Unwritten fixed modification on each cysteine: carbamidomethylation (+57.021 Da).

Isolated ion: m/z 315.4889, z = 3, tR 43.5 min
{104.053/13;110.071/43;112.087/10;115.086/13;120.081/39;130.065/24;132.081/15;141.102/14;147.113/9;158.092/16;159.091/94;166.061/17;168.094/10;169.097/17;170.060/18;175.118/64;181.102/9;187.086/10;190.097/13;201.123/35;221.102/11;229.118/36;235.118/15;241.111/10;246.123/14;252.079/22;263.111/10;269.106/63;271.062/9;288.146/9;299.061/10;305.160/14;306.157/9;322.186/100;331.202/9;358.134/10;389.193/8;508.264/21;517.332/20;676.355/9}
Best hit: MHPAWFR
Chance of being right: 0.95
Modified residues: none; Monoisotopic mass: 943.4487 Da; Matched intensity: 63%; Measured neutral mass: 943.445 Da
Marked peaks: {"y1": 175.118, "y2": 322.186, "y3": 508.264, "y5": 676.355, "b2": 269.106, "y1-NH3": 158.092, "y2-NH3": 305.160, "y3-NH3^2": 246.123, "a2": 241.111, "int. PA-CO": 141.102, "int. PA": 169.097, "int. HP": 235.118, "int. HPA": 306.157, "immonium M": 104.053, "immonium H": 110.071, "immonium R-NH3": 112.087, "immonium F": 120.081, "immonium W": 159.091}

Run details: Proteolytic enzyme: trypsin. The measurements used Q Exactive HF as the mass spectrometer and HCD for fragmentation.